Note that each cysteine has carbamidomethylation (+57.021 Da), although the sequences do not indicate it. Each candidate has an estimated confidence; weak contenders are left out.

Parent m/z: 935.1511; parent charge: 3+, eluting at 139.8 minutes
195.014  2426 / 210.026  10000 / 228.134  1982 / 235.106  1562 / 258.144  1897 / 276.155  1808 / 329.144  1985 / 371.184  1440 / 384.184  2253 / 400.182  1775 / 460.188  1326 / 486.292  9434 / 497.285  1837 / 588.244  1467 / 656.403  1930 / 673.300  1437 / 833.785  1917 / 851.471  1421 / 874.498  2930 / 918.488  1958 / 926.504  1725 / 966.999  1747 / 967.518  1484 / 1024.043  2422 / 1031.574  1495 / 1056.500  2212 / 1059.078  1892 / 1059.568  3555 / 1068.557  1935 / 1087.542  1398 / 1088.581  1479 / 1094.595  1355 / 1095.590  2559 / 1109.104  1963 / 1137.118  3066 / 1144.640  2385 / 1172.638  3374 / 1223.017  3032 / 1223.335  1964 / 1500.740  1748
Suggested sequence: GDVGMAGVAIDTVEDTKILFDGIPLEK (strong)
Mods: none
Molecular formula: C124H203N29O42S
Mass error: -1.7 ppm
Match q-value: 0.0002
Residues the ladder does not order: G1-G4, A9-I10, D11-K17, F20-D21, G22-I23, P24-L25, E26-K27
Assigned peaks:
* 486.292 = y4
* 1172.638 = y22^2+
* 1137.118 = y21^2+
* 1144.640 = y10
* 329.144 = b4
* 228.134 = internal AGV
* 918.488 = y8
* 656.403 = y6
* 258.144 = y2-H2O
* 1059.078 = y19^2+
* 276.155 = y2
* 966.999 = y17^2+
* 1031.574 = y9
* 588.244 = b7
* 460.188 = b5

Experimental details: Organisms in this study: Homo sapiens and Mus musculus. The proteins had been digested by trypsin. Mass spectrometer used: Q Exactive.